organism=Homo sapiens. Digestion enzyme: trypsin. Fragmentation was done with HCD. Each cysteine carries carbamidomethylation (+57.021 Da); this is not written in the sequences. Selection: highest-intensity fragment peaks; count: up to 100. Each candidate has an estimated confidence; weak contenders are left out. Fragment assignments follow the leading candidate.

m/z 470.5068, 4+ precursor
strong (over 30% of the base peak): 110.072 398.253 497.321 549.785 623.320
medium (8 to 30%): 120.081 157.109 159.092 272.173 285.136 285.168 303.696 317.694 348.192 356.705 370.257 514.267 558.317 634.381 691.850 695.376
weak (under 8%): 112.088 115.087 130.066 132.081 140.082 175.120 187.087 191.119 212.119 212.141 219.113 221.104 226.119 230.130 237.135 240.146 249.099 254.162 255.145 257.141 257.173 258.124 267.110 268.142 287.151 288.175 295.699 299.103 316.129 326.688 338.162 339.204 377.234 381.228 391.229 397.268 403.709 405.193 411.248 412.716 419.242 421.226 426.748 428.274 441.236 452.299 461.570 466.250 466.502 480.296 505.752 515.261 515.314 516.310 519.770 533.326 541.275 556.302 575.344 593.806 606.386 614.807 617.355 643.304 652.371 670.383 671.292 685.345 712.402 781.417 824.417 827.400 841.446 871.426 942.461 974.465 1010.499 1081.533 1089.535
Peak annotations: 175.120 (y1 +R); 272.173 (y2 +P); 428.274 (y3 +R); 575.344 (y4 +F); 288.175 (y4^2+); 712.402 (y5 +H); 356.705 (y5^2+); 841.446 (y6 +E); 421.226 (y6^2+); 514.267 (y7^2+ +W); 549.785 (y8^2+ +A); 623.320 (y9^2+ +F); 691.850 (y10^2+ +H); 461.570 (y10^3+); 285.168 (b2 +RQ); 398.253 (b3 +L); 497.321 (b4 +V); 634.381 (b5 +H); 317.694 (b5^2+); 391.229 (b6^2+ +F); 426.748 (b7^2+ +A); 157.109 (y1-H2O); 254.162 (y2-H2O); 255.145 (y2-NH3); 411.248 (y3-NH3); 558.317 (y4-NH3); 695.376 (y5-NH3); 348.192 (y5-NH3^2+); 824.417 (y6-NH3); 412.716 (y6-NH3^2+); 1010.499 (y7-NH3); 505.752 (y7-NH3^2+); 1081.533 (y8-NH3); 541.275 (y8-NH3^2+); 614.807 (y9-NH3^2+); 268.142 (b2-NH3); 381.228 (b3-NH3); 191.119 (b3-NH3^2+); 480.296 (b4-NH3); 617.355 (b5-NH3); 257.173 (a2); 370.257 (a3); 606.386 (a5); 466.250 (parent-NH3^4+); 219.113 (internal FA); 230.130 (internal AW-CO); 237.135 (internal VH); 249.099 (internal EH-H2O); 257.141 (internal HF-CO); 258.124 (internal AW); 267.110 (internal EH); 285.136 (internal HF); 316.129 (internal WE); 405.193 (internal FAW); 441.236 (internal HFR); 110.072 (Imm-H); 112.088 (Imm-R-NH3); 120.081 (Imm-F); 159.092 (Imm-W); 466.502 (parent-NH3^4+ isotope)
Match: RQLVHFAWEHFRPR, firm, 99%
Monoisotopic mass: 1877.9914 Da
Precursor mass error: +3.6 ppm
Share of listed intensity explained: 86%
Protein match: Opioid growth factor receptor (OGFR, Q9NZT2)
Location: 268-281
Order taken from the database: R1-Q2